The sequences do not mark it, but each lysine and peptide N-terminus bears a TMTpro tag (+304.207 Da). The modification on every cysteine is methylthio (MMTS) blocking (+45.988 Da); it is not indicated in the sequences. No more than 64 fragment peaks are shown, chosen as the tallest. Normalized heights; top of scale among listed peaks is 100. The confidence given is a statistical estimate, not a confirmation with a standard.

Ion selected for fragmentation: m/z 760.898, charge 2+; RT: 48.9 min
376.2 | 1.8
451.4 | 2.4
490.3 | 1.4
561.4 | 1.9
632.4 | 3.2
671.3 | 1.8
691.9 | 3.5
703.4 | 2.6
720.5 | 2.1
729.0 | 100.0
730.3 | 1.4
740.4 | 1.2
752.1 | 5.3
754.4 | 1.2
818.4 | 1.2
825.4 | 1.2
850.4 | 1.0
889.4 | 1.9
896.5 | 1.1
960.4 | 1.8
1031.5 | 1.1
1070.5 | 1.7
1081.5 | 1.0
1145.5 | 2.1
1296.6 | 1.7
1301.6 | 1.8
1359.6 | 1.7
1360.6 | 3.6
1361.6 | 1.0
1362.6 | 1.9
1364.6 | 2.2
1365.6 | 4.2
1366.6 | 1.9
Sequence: ANAAAM(+15.99)CAK
P(correct): 90%
Alternative assignments: nothing close
Modified residues: oxidation on M6
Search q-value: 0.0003
Protein's organism: Homo sapiens
Neutral mass: 1519.781 Da
Ion assignments: y1 +K at 451.4; y3 +CA at 671.3; y8 at 1145.5; b2 +AN at 490.3; b4 +AA at 632.4; b5 +A at 703.4; b6 +M(+15.99) at 850.4; b8 +CA at 1070.5; parent-H2O^2+ at 752.1

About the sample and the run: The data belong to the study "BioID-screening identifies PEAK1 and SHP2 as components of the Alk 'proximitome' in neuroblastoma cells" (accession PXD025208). The analysed material came from Homo sapiens. Sample conditions: strain: neuroblastoma cell line expressing inducible ALK-BirA*; material: cells; extract: streptavidin pull-down of biotinylated proteins. Digestion was done with trypsin. Recorded with CID fragmentation (instrument: Orbitrap Fusion Lumos). Fragments were measured at unit resolution, so match them within 0.5 m/z.